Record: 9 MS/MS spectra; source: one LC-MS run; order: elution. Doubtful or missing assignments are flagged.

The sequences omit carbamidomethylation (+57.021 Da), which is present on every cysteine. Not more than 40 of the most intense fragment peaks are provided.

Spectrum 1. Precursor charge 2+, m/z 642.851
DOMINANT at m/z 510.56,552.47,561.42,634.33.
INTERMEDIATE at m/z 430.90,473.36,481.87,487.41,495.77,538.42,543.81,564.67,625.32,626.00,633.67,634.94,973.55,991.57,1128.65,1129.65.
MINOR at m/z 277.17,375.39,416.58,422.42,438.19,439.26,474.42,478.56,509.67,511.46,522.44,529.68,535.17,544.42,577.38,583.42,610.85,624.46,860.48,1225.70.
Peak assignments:
991.57 y9+
1128.65 y10+ +H
375.39 b7++
552.47 b10++ +QII
277.17 b2-NH3+ or y2-H2O+
439.26 y7++ or b8++
860.48 b8-NH3+ or y7-NH3+
973.55 b9-NH3+ or y9-H2O+
634.33 parent-H2O++
1129.65 y10+ 13C
Assignment: RHGGRQGQIIY
Probability: 0.99
Other contenders: nothing close

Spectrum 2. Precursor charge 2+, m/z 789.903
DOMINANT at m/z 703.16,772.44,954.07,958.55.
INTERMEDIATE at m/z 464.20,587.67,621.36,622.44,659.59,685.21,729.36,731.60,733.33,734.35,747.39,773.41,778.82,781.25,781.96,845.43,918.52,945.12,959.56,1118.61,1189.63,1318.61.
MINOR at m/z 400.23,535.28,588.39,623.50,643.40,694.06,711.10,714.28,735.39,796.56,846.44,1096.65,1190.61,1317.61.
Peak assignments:
621.36 y7+
734.35 y8+ +I
711.10 y14++
400.23 b4+
643.40 b6+ +KD
714.28 b7+ +A
845.43 b8+ +M
958.55 b9+ +I
1118.61 b10+ +C
1189.63 b11+ +A
1317.61 b13+ +GA
659.59 b13++
703.16 b14++ +S
731.60 b15++ +G
781.25 parent-H2O++
735.39 y8+ 13C
846.44 b8+ 13C
959.56 b9+ 13C
1190.61 b11+ 13C
Assignment: GTKIKDAMICAGASGV
Probability: 0.90
Other contenders: nothing close

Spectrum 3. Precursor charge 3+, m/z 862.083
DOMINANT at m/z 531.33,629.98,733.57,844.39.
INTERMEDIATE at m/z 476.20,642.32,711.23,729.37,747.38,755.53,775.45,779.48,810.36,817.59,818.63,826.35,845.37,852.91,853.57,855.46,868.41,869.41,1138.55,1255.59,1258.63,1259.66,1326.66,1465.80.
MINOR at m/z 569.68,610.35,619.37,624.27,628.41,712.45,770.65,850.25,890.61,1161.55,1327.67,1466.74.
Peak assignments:
853.57 y8+
1161.55 y12+
1258.63 y13+ +P
629.98 y13++
755.53 b7+
1255.59 b13+
628.41 b13++
1326.66 b14+ +A
1138.55 b12-H2O+
619.37 b13-H2O++
1259.66 y13+ 13C
1327.67 b14+ 13C
Assignment: [Gln->pyro-Glu]-QNQGRSTGSLGSVAPPPGGHSHGPGVY
Probability: 0.60
Other contenders: nothing close

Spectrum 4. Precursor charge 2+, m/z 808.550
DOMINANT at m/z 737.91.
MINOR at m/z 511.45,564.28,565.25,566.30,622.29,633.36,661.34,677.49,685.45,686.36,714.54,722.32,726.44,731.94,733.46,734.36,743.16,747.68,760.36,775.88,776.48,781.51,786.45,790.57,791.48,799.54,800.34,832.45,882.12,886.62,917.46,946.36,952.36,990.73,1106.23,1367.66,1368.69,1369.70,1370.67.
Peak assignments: none made
Assignment: unidentified

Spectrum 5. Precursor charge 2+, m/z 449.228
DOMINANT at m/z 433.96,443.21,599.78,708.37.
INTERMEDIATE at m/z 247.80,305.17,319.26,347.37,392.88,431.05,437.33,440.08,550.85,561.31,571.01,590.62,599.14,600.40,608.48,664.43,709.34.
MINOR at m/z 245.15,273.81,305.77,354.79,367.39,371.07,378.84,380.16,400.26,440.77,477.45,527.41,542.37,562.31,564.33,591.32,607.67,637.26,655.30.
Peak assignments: none made
Assignment: no reliable match

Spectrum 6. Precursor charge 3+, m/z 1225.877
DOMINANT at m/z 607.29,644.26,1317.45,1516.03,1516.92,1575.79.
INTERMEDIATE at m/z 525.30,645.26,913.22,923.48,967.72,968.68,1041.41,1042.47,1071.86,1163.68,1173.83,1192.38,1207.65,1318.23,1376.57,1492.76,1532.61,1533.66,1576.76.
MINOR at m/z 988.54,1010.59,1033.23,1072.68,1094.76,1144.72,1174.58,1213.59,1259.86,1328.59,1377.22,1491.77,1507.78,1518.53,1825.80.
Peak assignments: none made
Assignment: none found

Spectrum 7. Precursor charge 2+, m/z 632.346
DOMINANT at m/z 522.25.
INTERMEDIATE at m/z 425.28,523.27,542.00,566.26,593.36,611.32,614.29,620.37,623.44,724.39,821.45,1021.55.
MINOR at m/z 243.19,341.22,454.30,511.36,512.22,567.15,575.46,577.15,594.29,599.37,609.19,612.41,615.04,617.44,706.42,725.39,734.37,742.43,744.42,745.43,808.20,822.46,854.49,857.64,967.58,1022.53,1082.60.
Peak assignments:
523.27 y4+
1021.55 y8+
511.36 y8++
243.19 b2+ +LE
612.41 b5+ +IQK
854.49 b7+ +EL
967.58 b8+ +L
1082.60 b9+ +D
542.00 b9++
724.39 b6-NH3+
623.44 parent-H2O++
725.39 b6-NH3+ 13C
1022.53 y8+ 13C
Assignment: LEIQKELLDY
Probability: 0.99
Other contenders: nothing close

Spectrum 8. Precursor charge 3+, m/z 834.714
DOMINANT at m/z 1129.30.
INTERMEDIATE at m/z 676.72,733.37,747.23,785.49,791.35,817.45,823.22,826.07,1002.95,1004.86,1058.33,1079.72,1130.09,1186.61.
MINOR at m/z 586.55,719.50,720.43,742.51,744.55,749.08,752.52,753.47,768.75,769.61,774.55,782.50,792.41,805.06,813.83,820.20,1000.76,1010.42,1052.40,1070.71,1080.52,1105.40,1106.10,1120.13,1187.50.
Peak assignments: none made
Assignment: not identified

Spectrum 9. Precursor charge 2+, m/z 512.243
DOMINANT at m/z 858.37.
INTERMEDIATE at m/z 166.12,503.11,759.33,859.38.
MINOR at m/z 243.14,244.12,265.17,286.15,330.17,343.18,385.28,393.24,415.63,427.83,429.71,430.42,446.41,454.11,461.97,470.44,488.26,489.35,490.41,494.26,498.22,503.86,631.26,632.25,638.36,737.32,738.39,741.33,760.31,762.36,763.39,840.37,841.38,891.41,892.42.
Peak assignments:
166.12 y1+ +F
265.17 y2+ +V
393.24 y3+ +Q
330.17 b3+ +LDT
631.26 b5+ +WD
759.33 b6+ +Q
858.37 b7+ +V
498.22 b4-H2O+
741.33 b6-H2O+
840.37 b7-H2O+
488.26 a4+
503.11 parent-H2O++
632.25 b5+ 13C
760.31 b6+ 13C
859.38 b7+ 13C
Assignment: LDTWDQVF
Probability: 0.95
Other contenders: nothing close

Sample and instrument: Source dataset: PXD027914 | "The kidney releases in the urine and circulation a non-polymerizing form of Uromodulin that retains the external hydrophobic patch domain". The sample comes from Homo sapiens. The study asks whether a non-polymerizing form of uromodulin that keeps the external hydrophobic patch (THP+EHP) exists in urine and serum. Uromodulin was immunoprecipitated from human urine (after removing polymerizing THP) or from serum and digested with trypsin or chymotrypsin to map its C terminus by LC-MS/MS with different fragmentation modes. Experimental condition: method: Orbitrap Fusion Lumos, chymotrypsin digest, CID. The protease used was chymotrypsin. Fragmentation mode: CID. MS2 resolution: low (0.5 m/z tolerance).